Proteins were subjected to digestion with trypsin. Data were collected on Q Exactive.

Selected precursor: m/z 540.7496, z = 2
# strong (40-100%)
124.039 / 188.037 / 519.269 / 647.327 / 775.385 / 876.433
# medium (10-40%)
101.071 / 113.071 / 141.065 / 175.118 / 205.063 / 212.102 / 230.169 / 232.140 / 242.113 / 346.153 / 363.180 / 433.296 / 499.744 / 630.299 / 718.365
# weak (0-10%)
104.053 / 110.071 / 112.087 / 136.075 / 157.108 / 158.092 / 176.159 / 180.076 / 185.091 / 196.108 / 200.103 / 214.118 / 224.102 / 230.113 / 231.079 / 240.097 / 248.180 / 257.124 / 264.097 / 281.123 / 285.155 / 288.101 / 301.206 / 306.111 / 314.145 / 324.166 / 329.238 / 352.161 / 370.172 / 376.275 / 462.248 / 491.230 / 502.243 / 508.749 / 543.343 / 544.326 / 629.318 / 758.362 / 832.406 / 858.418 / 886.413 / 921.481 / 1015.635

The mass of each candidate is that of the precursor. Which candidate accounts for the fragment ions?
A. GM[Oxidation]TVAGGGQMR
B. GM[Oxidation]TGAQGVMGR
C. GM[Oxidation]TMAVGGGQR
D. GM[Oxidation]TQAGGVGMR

The answer is B, GM[Oxidation]TGAQGVMGR.

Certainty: near certain
Fragment assignments: 101.071: imm(Q) | 104.053: imm(M) | 112.087: imm(R-NH3) | 141.065: b2-CH4SO | 157.108: y1-H2O | 158.092: y1-NH3 | 175.118: y1 | 200.103: internal AQ | 205.063: b2 | 212.102: internal TGA-H2O | 230.113: internal TGA | 232.140: y2 | 242.113: b3-CH4SO | 257.124: internal GAQ | 285.155: internal QGV | 288.101: b3-H2O | 306.111: b3 | 314.145: internal GAQG | 324.166: y6 2+ | 346.153: y3-NH3 | 363.180: y3 | 370.172: b5-CH4SO | 462.248: y4 | 502.243: y5-NH3 | 508.749: precursor-CH4SO 2+ | 519.269: y5 | 630.299: y6-NH3 | 647.327: y6 | 718.365: y7 | 758.362: y8-NH3 | 775.385: y8 | 858.418: y9-H2O | 876.433: y9